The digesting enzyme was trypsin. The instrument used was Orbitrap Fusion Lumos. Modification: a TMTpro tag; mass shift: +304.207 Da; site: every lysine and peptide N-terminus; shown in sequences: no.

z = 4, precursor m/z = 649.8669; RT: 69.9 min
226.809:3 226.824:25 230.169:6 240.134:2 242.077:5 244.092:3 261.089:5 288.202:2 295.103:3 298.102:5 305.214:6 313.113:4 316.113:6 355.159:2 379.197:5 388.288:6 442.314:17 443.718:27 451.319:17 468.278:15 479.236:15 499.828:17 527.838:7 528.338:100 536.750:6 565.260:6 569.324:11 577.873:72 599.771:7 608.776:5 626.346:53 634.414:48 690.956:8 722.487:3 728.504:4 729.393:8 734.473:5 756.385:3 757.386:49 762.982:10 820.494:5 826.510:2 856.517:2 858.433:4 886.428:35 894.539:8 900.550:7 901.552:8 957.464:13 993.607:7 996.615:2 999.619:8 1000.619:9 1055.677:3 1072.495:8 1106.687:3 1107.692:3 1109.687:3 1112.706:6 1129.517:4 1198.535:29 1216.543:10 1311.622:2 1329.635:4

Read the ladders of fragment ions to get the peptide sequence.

The precursor ion (m/z 649.8669, charge 4+) has a neutral mass of 2595.438 Da.

b ladder, read from the N-terminal end, beginning with a proton (1.007):
b1 468.278: +467.271 = Y with the terminal +304.21
b2 569.324: +101.046 = T
b3 626.346: +57.022 = G
b4 757.386: +131.040 = M
b5 886.428: +129.042 = E
b6 957.464: +71.036 = A
b7 1072.495: +115.031 = D
b8 1129.517: +57.022 = G
b9 1216.543: +87.026 = S
b10 1329.635: +113.092 = L/I
Taking water and the last b ion from MH+ leaves 1248.80 = residues left unassigned

These steps get as far as YTGMEADGSL(1248.80 Da), leaving the gaps open. L = Leu or Ile.

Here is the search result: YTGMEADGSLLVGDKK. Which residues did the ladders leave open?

1248.80 = LVGDK[TMTpro]K[TMTpro] (calculated 1248.805)
Calculated mass 2595.440 Da; observed 2595.438 Da.

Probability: 99%
Fragment assignments: 244.092: internal-ADG | 261.089: internal-ME | 298.102: internal-EAD-H2O | 305.214: cleaved tag | 316.113: internal-EAD | 442.314: y2^2 | 451.319: y1 | 468.278: b1 | 499.828: y3^2 | 528.338: y4^2 | 569.324: b2 | 577.873: y5^2 | 626.346: b3 | 634.414: y6^2 | 690.956: y7^2 | 729.393: a4 | 734.473: y8^2 | 757.386: b4 | 762.982: y9^2 | 820.494: y10^2 | 858.433: a5 | 886.428: b5 | 957.464: b6 | 1055.677: y4 | 1072.495: b7 | 1129.517: b8 | 1198.535: b9-H2O | 1216.543: b9 | 1311.622: b10-H2O | 1329.635: b10